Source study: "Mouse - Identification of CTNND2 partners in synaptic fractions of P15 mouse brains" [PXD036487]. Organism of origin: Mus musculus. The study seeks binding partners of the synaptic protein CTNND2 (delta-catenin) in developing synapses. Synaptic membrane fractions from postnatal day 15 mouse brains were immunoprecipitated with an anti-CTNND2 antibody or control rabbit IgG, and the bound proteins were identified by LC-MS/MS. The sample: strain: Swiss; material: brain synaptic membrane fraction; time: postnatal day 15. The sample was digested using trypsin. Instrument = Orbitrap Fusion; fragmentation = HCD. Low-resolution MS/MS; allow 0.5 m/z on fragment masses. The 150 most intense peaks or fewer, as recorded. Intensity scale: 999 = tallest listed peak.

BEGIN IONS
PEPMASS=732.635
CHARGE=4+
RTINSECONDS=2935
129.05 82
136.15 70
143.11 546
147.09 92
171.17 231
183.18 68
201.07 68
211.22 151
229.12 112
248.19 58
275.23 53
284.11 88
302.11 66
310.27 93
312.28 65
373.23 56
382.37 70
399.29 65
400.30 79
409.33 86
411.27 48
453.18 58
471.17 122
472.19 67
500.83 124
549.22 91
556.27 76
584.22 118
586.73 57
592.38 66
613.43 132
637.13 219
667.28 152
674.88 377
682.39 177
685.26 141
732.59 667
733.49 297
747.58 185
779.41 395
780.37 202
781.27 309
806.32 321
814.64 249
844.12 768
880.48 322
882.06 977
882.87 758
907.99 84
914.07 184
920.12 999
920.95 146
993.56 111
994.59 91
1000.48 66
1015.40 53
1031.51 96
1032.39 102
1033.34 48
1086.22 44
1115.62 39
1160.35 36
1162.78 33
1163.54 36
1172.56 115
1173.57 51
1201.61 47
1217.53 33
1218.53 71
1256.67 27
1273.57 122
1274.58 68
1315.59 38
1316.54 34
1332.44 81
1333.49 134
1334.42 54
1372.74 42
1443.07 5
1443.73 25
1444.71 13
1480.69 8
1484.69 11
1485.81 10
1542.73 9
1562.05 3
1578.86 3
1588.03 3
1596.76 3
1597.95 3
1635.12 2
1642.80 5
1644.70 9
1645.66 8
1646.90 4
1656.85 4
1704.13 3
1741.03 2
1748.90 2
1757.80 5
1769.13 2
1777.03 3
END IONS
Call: GIIDSTTGEQRQVVAVTGDGTNDGPALKK
Match confidence: 0.99
PTMs: none | Formula: C122H207N37O46 | Calculated mass: 2926.4996 Da | Matched intensity: 42% | From protein: Calcium-transporting ATPase (Atp2b3, Q0VF55) | Residues: 776-804 | Precursor neutral mass: 2926.511 Da | Order taken from the database: G1-I2, S5-T6, G8-V13, G20-D23, P25-L27
Fragment ions: 920.12 (y27+++), 882.06 (y26+++), 844.12 (y25+++), 143.11 (a2+), 781.27 (y23+++), 171.17 (b2+), 747.58 (y22+++), 613.43 (y6+), 500.83 (y10++), 1273.57 (y13+), 1172.56 (y12+), 147.09 (y1+), 284.11 (b3+), 129.05 (y1-H2O+), 556.27 (y5+), 1274.58 (y13+ isotope), 1000.48 (y10+), 399.29 (b4+), 586.73 (y12++), 275.23 (y2+), 1173.57 (y12+ isotope), 1372.74 (y14+), 1115.62 (y11+), 1443.73 (y15+), 1444.71 (y15+ isotope), 1484.69 (b14+), 1485.81 (b14+ isotope), 1542.73 (y16+)